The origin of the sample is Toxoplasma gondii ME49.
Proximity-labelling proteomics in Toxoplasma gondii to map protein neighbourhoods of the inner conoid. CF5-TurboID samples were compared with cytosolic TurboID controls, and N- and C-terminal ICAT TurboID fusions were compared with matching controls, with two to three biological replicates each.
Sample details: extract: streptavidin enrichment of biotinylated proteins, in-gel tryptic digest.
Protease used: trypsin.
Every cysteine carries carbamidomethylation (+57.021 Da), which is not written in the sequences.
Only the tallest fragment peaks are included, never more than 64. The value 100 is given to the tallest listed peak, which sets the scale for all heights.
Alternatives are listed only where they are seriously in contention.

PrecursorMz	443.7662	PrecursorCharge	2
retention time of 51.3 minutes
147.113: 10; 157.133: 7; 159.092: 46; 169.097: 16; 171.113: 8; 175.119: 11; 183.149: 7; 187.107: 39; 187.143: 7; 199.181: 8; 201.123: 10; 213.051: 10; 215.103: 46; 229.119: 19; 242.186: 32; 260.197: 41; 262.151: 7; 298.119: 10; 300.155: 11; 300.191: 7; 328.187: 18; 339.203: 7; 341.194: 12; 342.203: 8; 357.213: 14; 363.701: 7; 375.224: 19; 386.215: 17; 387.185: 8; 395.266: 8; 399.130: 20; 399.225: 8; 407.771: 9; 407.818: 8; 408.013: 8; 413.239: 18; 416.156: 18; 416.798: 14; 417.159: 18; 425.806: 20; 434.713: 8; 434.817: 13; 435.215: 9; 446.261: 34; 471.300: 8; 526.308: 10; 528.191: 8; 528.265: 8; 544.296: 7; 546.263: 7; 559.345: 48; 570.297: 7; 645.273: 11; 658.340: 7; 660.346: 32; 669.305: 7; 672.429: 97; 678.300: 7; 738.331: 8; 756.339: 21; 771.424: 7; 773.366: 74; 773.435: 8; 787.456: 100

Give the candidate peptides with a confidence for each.
1. VDLLADIK (confidence 99%)

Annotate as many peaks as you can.
y(1) +K at 147.113 | y(2) +I at 260.197 | y(3) +D at 375.224 | y(4) +A at 446.261 | y(5) +L at 559.345 | y(6) +L at 672.429 | y(7) +D at 787.456 | b(2) +VD at 215.103 | b(3) +L at 328.187 | y(2)-H2O at 242.186 | y(3)-H2O at 357.213 | a(2) at 187.107 | a(3) at 300.191 | int. DL-CO at 201.123 | int. DL at 229.119 | int. LAD at 300.155 | int. DLL at 342.203 | int. DLLA at 413.239

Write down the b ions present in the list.
b2 and b3.

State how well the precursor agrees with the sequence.
The computed m/z is 443.7658; the error is therefore +0.8 ppm.